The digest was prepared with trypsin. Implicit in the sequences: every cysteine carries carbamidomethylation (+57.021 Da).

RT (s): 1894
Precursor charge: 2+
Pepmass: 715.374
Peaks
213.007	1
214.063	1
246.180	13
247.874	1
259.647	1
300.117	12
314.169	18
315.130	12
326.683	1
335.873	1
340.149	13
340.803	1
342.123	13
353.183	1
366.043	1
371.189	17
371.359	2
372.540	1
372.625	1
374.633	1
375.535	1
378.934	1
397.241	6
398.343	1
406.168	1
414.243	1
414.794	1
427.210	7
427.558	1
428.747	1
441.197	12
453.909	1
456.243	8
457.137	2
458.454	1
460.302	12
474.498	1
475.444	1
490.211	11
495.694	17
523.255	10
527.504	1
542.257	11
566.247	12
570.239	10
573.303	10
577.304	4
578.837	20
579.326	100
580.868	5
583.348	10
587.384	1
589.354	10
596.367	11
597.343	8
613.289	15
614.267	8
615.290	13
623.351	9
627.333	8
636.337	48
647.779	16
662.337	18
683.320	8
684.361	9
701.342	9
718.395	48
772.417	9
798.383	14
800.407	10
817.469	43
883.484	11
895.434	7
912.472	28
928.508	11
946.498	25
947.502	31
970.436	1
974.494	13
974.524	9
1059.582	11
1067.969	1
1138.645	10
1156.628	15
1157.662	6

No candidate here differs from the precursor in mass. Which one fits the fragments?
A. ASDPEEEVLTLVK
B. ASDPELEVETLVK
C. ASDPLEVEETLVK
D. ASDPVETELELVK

Option: C; peptide: ASDPLEVEETLVK.

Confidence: almost certain
Peak identities: y2 246.18, int(SDP) 300.12, y10 2+ 578.84, y5 589.35, b6 613.29, y11-H2O 2+ 627.33, y11 2+ 636.34, y6 718.40, y7 817.47, y8-H2O 928.51, y8 946.50, b9 970.44, y9 1059.58, y10-H2O 1138.65, y10 1156.63